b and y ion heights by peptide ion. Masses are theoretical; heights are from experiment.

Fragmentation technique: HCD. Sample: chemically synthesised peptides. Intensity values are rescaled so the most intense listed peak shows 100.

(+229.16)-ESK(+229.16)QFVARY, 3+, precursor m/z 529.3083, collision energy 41
<pre>
  182.081 Th, 11 y1
  338.182 Th, 6 y2
  359.213 Th, 21 b1
  402.255 Th, 33 b3++
  409.219 Th, 7 y3
  446.245 Th, 7 b2
  466.284 Th, 100 b4++
  508.288 Th, 10 y4
  539.818 Th, 91 b5++
  570.840 Th, 3 y7++
  589.353 Th, 44 b6++
  614.356 Th, 20 y8++
  624.871 Th, 39 b7++
  655.356 Th, 15 y5
  783.415 Th, 11 y6
</pre>

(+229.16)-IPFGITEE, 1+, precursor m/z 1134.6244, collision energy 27
<pre>
  343.254 Th, 66 b1
  378.151 Th, 3 y3
  440.307 Th, 5 b2
  548.256 Th, 2 y5
  587.375 Th, 10 b3
  644.397 Th, 11 b4
  695.325 Th, 1 y6
  757.481 Th, 28 b5
  792.377 Th, 100 y7
  858.529 Th, 12 b6
  987.571 Th, 16 b7
</pre>

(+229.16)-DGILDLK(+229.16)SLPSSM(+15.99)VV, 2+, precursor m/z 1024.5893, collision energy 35
<pre>
  217.155 Th, 3 y2
  345.197 Th, 42 b1
  364.190 Th, 2 y3
  402.219 Th, 20 b2
  451.222 Th, 1 y4
  515.303 Th, 34 b3
  607.381 Th, 37 b7++
  628.387 Th, 20 b4
  635.307 Th, 18 y6
  650.897 Th, 65 b8++
  707.440 Th, 100 b9++
  743.414 Th, 83 b5
  748.391 Th, 2 y7
  755.966 Th, 10 b10++
  799.482 Th, 27 b11++
  842.998 Th, 43 b12++
  856.498 Th, 14 b6
  916.516 Th, 15 b13++
  966.050 Th, 8 b14++
  1192.681 Th, 2 y9
  1213.756 Th, 12 b7
  1300.788 Th, 13 b8
  1305.765 Th, 4 y10
  1413.872 Th, 12 b9
  1420.792 Th, 1 y11
  1533.876 Th, 1 y12
</pre>

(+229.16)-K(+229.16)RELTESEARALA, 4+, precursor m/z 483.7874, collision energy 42
<pre>
  203.139 Th, 15 y2
  248.515 Th, 22 b2+++
  291.529 Th, 23 b3+++
  294.218 Th, 15 b1++
  329.223 Th, 5 b4+++
  362.906 Th, 8 b5+++
  372.268 Th, 7 b2++
  405.920 Th, 30 b6+++
  430.277 Th, 38 y4
  434.931 Th, 27 b7+++
  436.790 Th, 18 b3++
  477.945 Th, 42 b8+++
  493.332 Th, 5 b4++
  501.314 Th, 100 y5
  501.624 Th, 25 b9+++
  543.855 Th, 12 b5++
  553.658 Th, 22 b10+++
  608.377 Th, 30 b6++
  630.357 Th, 33 y6
  651.893 Th, 18 b7++
  673.357 Th, 3 y12++
  716.414 Th, 43 b8++
  717.389 Th, 68 y7
  751.933 Th, 18 b9++
  846.432 Th, 18 y8
  947.479 Th, 8 y9
  1060.563 Th, 5 y10
</pre>

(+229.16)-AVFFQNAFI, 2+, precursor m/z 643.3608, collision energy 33
<pre>
  132.102 Th, 4 y1
  279.170 Th, 38 y2
  301.207 Th, 5 b1
  400.276 Th, 20 b2
  547.344 Th, 100 b3
  694.413 Th, 64 b4
  822.471 Th, 53 b5
  936.514 Th, 33 b6
  1007.551 Th, 38 b7
  1154.620 Th, 2 b8
</pre>

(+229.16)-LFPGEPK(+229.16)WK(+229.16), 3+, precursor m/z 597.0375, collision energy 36
<pre>
  343.254 Th, 68 b1
  376.276 Th, 21 y1
  460.310 Th, 1 y3++
  490.323 Th, 59 b2
  508.836 Th, 100 y4++
  562.355 Th, 19 y2
  573.358 Th, 6 y5++
  601.869 Th, 8 y6++
  614.379 Th, 10 b7++
  644.397 Th, 7 b4
  650.395 Th, 98 y7++
  707.418 Th, 4 b8++
  723.929 Th, 47 y8++
  773.440 Th, 33 b5
  919.613 Th, 2 y3
  1016.666 Th, 14 y4
  1202.730 Th, 3 y6
  1299.782 Th, 7 y7
</pre>

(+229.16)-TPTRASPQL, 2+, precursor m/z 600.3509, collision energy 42
<pre>
  132.102 Th, 5 y1
  260.160 Th, 12 y2
  331.218 Th, 100 b1
  343.213 Th, 29 b4++
  357.213 Th, 56 y3
  378.732 Th, 7 b5++
  422.248 Th, 21 b6++
  444.245 Th, 10 y4
  470.774 Th, 7 b7++
  529.318 Th, 20 b3
  534.804 Th, 21 b8++
  671.383 Th, 5 y6
  772.431 Th, 3 y7
  843.489 Th, 3 b6
  869.484 Th, 63 y8
  1068.600 Th, 2 b8
</pre>

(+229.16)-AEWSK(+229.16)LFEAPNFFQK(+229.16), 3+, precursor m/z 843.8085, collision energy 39
<pre>
  301.207 Th, 15 b1
  376.276 Th, 42 y1
  430.250 Th, 26 b2
  504.334 Th, 34 y2
  530.813 Th, 28 b5++
  587.355 Th, 35 b6++
  616.329 Th, 9 b3
  651.403 Th, 32 y3
  660.889 Th, 35 b7++
  703.361 Th, 8 b4
  725.411 Th, 100 b8++
  760.929 Th, 55 b9++
  798.471 Th, 19 y4
  809.456 Th, 3 b10++
  866.477 Th, 18 b11++
  912.514 Th, 13 y5
  914.032 Th, 2 y11++
  940.011 Th, 9 b12++
  957.548 Th, 5 y12++
  1009.567 Th, 51 y6
  1013.546 Th, 4 b13++
  1050.588 Th, 4 y13++
  1060.619 Th, 5 b5
  1077.575 Th, 3 b14++
  1080.604 Th, 17 y7
  1115.109 Th, 3 y14++
  1173.703 Th, 5 b6
  1209.646 Th, 7 y8
  1320.772 Th, 4 b7
  1356.715 Th, 6 y9
  1449.814 Th, 7 b8
  1469.799 Th, 2 y10
  1520.851 Th, 5 b9
</pre>

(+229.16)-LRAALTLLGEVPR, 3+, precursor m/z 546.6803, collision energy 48
<pre>
  175.119 Th, 67 y1
  250.181 Th, 39 b2++
  272.172 Th, 67 y2
  285.700 Th, 10 b3++
  321.218 Th, 22 b4++
  343.254 Th, 19 b1
  371.240 Th, 61 y3
  377.760 Th, 13 b5++
  428.284 Th, 46 b6++
  484.826 Th, 48 b7++
  499.355 Th, 10 b2
  500.283 Th, 9 y4
  541.368 Th, 19 b8++
  557.304 Th, 100 y5
  569.879 Th, 40 b9++
  570.393 Th, 24 b3
  634.400 Th, 10 b10++
  641.430 Th, 10 b4
  670.388 Th, 58 y6
  754.514 Th, 7 b5
  783.472 Th, 21 y7
  855.561 Th, 21 b6
  884.520 Th, 13 y8
  968.645 Th, 9 b7
  997.604 Th, 4 y9
  1068.641 Th, 4 y10
  1138.751 Th, 4 b9
  1139.678 Th, 7 y11
</pre>

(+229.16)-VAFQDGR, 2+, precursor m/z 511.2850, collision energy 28
<pre>
  175.119 Th, 7 y1
  232.140 Th, 100 y2
  329.239 Th, 8 b1
  347.167 Th, 1 y3
  400.276 Th, 5 b2
  547.344 Th, 4 b3
  675.403 Th, 3 b4
  693.331 Th, 5 y6
  790.430 Th, 45 b5
  847.451 Th, 3 b6
</pre>

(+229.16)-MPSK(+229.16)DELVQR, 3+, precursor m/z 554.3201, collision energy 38
<pre>
  175.119 Th, 55 y1
  303.178 Th, 5 y2
  361.211 Th, 48 b1
  402.246 Th, 4 y3
  451.780 Th, 6 b4++
  509.294 Th, 45 b5++
  515.330 Th, 14 y4
  545.295 Th, 4 b3
  558.832 Th, 3 y7++
  573.815 Th, 65 b6++
  602.348 Th, 5 y8++
  630.357 Th, 57 b7++
  644.373 Th, 34 y5
  650.875 Th, 100 y9++
  679.891 Th, 23 b8++
  743.921 Th, 19 b9++
  759.400 Th, 5 y6
  1146.623 Th, 4 b6
  1203.689 Th, 1 y8
  1300.742 Th, 2 y9
</pre>

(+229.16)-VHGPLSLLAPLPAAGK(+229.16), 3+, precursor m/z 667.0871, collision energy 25
<pre>
  336.716 Th, 80 y5++
  367.232 Th, 6 b5++
  376.276 Th, 3 y1
  393.258 Th, 3 y6++
  410.748 Th, 15 b6++
  433.297 Th, 14 y2
  441.784 Th, 27 y7++
  466.298 Th, 3 b2
  467.290 Th, 45 b7++
  477.303 Th, 10 y8++
  504.334 Th, 14 y3
  523.319 Th, 4 b3
  523.832 Th, 68 b8++
  559.350 Th, 100 b9++
  575.371 Th, 7 y4
  607.877 Th, 21 b10++
  664.419 Th, 19 b11++
  672.424 Th, 95 y5
  712.945 Th, 1 b12++
  733.456 Th, 2 b5
  748.464 Th, 3 b13++
  783.982 Th, 1 b14++
  785.508 Th, 5 y6
  820.488 Th, 2 b6
  882.561 Th, 68 y7
  933.572 Th, 4 b7
  953.598 Th, 10 y8
  1046.656 Th, 12 b8
  1066.682 Th, 2 y9
  1117.693 Th, 38 b9
  1327.830 Th, 11 b11
</pre>

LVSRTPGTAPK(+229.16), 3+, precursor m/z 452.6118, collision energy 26
<pre>
  213.160 Th, 13 b2
  237.168 Th, 85 y2++
  272.686 Th, 6 y3++
  376.276 Th, 19 y1
  406.735 Th, 5 b8++
  442.253 Th, 4 b9++
  473.328 Th, 100 y2
  544.366 Th, 6 y3
  557.341 Th, 3 b5
  572.338 Th, 74 y9++
  621.872 Th, 10 y10++
  711.415 Th, 5 b7
  812.462 Th, 15 b8
  883.500 Th, 19 b9
</pre>

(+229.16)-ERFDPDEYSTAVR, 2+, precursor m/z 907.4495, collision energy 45
<pre>
  175.119 Th, 100 y1
  274.187 Th, 10 y2
  345.224 Th, 9 y3
  359.213 Th, 33 b1
  446.272 Th, 9 y4
  495.248 Th, 42 b6++
  515.314 Th, 23 b2
  533.304 Th, 8 y5
  559.769 Th, 19 b7++
  641.301 Th, 7 b8++
  662.382 Th, 10 b3
  696.367 Th, 19 y6
  777.409 Th, 79 b4
  825.410 Th, 38 y7
  874.462 Th, 3 b5
  989.489 Th, 25 b6
  1037.490 Th, 55 y9
  1118.532 Th, 7 b7
</pre>